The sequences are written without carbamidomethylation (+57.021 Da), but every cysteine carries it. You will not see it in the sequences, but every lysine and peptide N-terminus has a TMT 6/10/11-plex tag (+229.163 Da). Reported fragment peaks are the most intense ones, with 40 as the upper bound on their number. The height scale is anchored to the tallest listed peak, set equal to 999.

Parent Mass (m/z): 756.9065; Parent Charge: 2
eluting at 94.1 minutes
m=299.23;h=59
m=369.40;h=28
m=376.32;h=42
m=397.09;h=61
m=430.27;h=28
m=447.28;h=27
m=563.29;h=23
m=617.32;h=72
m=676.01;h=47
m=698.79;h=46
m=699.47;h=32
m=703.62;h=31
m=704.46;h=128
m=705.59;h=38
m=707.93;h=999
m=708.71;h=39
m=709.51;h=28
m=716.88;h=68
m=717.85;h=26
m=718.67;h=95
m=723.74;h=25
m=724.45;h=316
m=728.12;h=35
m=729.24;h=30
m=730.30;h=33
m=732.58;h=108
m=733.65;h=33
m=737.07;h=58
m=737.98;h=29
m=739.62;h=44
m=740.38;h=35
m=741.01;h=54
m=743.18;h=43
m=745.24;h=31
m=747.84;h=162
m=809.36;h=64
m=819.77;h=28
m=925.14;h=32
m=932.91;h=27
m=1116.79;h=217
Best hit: S[+79.9663]PSIDSIQK
Conf.: secure
Next best: none
PTMs: phosphorylation on S1 | Bond coverage: 4 of 8 | Precursor neutral mass: 1511.798 Da
Assigned peaks: 707.93: precursor-98^2, 1116.79: y8, 747.84: precursor-18^2, 704.46: y4, 617.32: y3, 809.36: b5, 397.09: b1, 376.32: y1, 705.59: y4 13C, 563.29: b3-18

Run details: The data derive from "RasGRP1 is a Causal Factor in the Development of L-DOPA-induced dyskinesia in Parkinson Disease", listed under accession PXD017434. Sampled organism(s): Mus musculus. Sample conditions: material: striatum; treatment: L-DOPA; extract: phosphopeptide enrichment (Fe-NTA). Protease: trypsin. The measurements used Orbitrap Fusion as the mass spectrometer and CID for fragmentation. The fragment scans are low resolution (about ±0.5 m/z).